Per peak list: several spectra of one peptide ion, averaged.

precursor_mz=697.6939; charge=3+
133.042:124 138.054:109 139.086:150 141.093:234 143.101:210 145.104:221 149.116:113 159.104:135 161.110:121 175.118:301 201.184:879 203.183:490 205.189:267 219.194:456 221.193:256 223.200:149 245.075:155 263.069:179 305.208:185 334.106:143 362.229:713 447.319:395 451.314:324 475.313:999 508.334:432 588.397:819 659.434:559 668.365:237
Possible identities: {"[iTRAQ8plex]-GILAM[Oxidation]DESNATC[Carbamidomethyl]GK[iTRAQ8plex]": 0.99}
Theoretical neutral mass: 2090.0597 Da; Share of listed intensity explained: 56%; Bond coverage: 7 of 13; Organism: Arabidopsis thaliana
Identified fragments: y1 +K[iTRAQ8plex] 451.314; y2 +G 508.334; y3 +C[Carbamidomethyl] 668.365; b1 +[iTRAQ8plex]-G 362.229; b2 +I 475.313; b3 +L 588.397; b4 +A 659.434; a2 447.319; internal-DE 245.075; internal-M[Oxidation]D 263.069; internal-AM[Oxidation]D 334.106; immonium C(cam) 133.042; cleaved tag 305.208

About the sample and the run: The sample is from Arabidopsis thaliana. For these spectra the fragmentation method was HCD.